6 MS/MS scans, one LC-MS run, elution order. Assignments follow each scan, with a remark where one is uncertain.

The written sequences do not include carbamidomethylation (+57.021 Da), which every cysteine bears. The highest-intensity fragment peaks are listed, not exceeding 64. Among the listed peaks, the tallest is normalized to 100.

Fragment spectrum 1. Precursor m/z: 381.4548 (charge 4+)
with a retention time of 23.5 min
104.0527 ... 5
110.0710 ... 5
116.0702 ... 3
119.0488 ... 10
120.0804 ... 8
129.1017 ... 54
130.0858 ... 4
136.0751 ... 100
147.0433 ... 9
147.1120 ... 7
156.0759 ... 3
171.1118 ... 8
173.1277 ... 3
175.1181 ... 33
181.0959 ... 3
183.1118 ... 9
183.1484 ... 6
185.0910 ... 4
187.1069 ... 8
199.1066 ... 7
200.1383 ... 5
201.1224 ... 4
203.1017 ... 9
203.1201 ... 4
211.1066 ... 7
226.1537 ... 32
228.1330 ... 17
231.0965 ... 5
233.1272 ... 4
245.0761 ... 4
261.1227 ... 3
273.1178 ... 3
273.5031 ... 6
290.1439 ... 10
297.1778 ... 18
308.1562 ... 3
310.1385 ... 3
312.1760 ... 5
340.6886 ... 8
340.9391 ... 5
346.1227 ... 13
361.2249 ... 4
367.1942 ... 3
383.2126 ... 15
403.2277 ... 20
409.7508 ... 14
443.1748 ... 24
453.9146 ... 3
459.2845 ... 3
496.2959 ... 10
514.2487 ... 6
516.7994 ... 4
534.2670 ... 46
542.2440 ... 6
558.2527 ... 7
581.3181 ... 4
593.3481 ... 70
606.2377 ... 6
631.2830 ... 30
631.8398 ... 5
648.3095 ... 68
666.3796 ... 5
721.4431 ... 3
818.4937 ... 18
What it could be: {"YPTEDVPKPLAHR": "confident"}
Assignments: immonium Y 136.08, y5 593.35, y1 175.12, int PK 226.15, int PTED 443.17, y7 818.49, y5++ 297.18, y3 383.21, y7++ 409.75, int TED 346.12, y4 496.30, int TE-CO 203.10, int PT-CO 171.11, y12++++ 340.69, int PT 199.11, y7+++ 273.50, b5 606.24, int PTEDV 542.24, y2 312.18, immonium H 110.07, y11++ 631.84, y12++++ isotope 340.94, int TE 231.10, y9++ 516.80, int ED 245.08, y10++ 581.32, y6++ 361.22, a2 233.13, int PT-H2O 181.10, y6 721.44, y8++ 459.28, b2 261.12, y12+++ 453.91

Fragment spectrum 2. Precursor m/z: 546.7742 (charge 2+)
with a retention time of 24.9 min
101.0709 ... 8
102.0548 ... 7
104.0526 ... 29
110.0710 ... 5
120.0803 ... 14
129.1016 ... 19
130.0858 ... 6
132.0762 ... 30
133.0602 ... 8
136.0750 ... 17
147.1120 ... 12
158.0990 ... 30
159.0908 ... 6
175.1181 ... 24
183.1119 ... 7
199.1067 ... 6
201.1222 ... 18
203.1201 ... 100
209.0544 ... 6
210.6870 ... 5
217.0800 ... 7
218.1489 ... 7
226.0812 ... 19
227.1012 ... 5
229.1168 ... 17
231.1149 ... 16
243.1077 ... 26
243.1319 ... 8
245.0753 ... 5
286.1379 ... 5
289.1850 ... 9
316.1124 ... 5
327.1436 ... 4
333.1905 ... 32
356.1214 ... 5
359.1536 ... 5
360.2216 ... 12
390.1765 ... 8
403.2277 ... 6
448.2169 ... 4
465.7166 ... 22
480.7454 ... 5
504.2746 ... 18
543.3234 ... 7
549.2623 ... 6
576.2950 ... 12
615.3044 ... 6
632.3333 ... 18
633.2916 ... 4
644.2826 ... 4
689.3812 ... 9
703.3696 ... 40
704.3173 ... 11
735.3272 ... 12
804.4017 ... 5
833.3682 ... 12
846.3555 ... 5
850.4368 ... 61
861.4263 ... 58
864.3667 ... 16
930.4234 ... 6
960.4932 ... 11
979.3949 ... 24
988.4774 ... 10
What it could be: {"NQFAQTLDR": "confident"}
Assignments: y7 850.44, y6 703.37, b2 243.11, y1 175.12, b2-NH3 226.08, y5 632.33, y4 504.27, immonium F 120.08, y8-H2O 960.49, immonium Q 101.07, b3 390.18, y3 403.23, y5-NH3 615.30, y8-H2O++ 480.75, int FAQT 448.22

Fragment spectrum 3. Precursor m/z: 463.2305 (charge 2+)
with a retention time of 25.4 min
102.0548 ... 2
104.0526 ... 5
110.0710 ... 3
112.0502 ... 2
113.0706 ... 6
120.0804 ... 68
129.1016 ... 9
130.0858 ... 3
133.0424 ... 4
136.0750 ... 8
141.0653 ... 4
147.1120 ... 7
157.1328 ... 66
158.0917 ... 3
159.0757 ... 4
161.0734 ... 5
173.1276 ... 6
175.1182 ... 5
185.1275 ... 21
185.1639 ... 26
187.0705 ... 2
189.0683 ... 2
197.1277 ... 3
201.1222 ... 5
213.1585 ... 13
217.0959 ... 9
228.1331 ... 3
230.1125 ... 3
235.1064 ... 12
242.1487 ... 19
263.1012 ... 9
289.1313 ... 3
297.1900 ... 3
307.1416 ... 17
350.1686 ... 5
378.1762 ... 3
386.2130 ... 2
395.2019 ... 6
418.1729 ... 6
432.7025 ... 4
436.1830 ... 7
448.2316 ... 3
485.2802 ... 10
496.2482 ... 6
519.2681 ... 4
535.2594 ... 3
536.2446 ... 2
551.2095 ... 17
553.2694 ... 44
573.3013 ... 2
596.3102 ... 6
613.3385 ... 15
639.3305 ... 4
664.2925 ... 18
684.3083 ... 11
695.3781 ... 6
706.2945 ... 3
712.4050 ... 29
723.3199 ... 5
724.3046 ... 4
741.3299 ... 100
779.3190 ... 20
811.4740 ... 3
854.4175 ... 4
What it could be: {"ALGMGTYGR": "confident"}
Assignments: y7 741.33, a2 157.13, y5 553.27, b2 185.13, b3 242.15, y6 684.31, immonium Y 136.08, y3 395.20, y4 496.25, y1 175.12, y7-H2O 723.32, immonium M 104.05, int GM-CO 161.07, int GT 159.08, y8 854.42, int GT-H2O 141.07, y7-NH3 724.30, y5-H2O 535.26, y1-NH3 158.09, y3-NH3 378.18, int GM 189.07, y5-NH3 536.24

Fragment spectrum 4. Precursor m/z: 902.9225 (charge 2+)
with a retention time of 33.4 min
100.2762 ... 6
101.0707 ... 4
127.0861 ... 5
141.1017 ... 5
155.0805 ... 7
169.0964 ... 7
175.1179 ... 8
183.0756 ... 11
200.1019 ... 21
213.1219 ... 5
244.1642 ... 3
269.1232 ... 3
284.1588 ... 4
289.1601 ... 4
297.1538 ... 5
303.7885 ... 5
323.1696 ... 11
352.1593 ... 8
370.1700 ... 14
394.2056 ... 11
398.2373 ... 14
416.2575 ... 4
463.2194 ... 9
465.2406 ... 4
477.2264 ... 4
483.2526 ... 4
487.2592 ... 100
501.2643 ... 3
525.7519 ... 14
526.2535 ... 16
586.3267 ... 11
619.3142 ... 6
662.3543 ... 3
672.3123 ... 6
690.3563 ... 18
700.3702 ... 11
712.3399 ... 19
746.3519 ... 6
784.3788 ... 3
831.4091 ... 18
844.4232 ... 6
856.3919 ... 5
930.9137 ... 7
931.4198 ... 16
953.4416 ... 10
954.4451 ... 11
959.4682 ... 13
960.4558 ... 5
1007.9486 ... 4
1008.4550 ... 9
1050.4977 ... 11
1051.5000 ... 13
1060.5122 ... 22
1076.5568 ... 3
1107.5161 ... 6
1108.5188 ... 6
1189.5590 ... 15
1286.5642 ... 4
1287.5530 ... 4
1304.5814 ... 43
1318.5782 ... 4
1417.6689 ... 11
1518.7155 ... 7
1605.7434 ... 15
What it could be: not identified

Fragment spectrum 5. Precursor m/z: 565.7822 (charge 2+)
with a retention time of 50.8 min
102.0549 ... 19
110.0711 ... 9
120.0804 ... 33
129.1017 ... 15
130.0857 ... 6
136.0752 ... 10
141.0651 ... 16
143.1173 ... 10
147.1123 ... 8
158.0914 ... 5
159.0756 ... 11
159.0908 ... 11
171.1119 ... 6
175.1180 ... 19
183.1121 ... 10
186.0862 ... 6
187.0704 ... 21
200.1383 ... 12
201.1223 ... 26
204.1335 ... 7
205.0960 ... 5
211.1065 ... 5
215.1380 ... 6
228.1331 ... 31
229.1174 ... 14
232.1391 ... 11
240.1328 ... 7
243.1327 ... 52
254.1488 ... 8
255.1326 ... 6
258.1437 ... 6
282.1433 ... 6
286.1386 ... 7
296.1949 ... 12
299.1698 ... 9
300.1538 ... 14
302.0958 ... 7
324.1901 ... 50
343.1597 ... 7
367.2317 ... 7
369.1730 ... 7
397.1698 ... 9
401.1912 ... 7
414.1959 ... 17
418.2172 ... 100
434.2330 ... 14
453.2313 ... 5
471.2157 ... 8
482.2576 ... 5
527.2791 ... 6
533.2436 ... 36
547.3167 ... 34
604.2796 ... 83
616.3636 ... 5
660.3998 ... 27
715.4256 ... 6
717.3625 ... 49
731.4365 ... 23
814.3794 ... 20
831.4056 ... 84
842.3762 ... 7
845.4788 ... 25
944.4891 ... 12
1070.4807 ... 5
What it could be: {"ADINLADWGR": "confident"}
Assignments: y3 418.22, y7 831.41, y5 604.28, y6 717.36, y4 533.24, int IN 228.13, int DI-CO 201.12, b2 187.07, y7-NH3 814.38, y1 175.12, b4 414.20, b3 300.15, int DI 229.12, int IN-CO 200.14, y8 944.49, a2 159.08, y2 232.14, immonium W 159.09, int NLA 299.17, b4-NH3 397.17, int DIN 343.16, y3-NH3 401.19, b5 527.28, b3-H2O 282.14, y1-NH3 158.09

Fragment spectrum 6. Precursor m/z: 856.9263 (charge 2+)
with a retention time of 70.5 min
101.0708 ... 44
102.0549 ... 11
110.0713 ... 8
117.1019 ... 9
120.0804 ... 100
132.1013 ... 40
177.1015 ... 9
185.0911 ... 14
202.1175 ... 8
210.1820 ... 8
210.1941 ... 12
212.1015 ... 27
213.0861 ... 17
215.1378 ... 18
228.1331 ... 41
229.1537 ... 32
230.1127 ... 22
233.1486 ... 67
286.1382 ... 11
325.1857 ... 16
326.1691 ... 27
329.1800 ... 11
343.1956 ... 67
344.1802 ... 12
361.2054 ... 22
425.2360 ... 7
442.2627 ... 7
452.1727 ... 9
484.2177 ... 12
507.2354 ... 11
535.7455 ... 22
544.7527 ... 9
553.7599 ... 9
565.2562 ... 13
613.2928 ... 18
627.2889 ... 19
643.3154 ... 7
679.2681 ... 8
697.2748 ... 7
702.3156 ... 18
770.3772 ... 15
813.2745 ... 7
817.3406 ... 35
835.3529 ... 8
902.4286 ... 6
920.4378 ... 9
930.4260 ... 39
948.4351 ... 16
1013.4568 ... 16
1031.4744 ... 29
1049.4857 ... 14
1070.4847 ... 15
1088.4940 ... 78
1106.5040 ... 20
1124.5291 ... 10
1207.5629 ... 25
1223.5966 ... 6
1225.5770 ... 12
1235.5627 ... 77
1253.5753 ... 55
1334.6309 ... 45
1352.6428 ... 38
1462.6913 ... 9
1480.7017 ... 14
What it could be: {"EPENIHDLTGFVQTL": "confident"}
Assignments: immonium F 120.08, b10-H2O 1088.49, b11-H2O 1235.56, y2 233.15, y3-H2O 343.20, b11 1253.58, b12-H2O 1334.63, immonium Q 101.07, int NI 228.13, y1 132.10, b8-H2O 930.43, b12 1352.64, b7-H2O 817.34, b9-H2O 1031.47, int QT-H2O 212.10, y3 361.21, int QT 230.11, b10 1106.50, b11++ 627.29, y2-H2O 215.14, b6-H2O 702.32, b8 948.44, b13 1480.70, b9 1049.49, b5-H2O 565.26, y3-NH3 344.18, a11 1225.58, int VQT 329.18, a1 102.05, b10++ 553.76, a8 920.44, b10-H2O++ 544.75, b4-H2O 452.17, b13-H2O 1462.69, b7 835.35, int QT-CO 202.12, immonium H 110.07, y4-H2O 442.26

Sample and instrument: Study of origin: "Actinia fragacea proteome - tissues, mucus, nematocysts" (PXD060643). Source organism: Actinia fragacea. Sample details: extract: SDT buffer protein extract, trypsin digest. The peptides result from digestion with trypsin. Spectra were acquired by HCD fragmentation; the instrument was Q Exactive HF.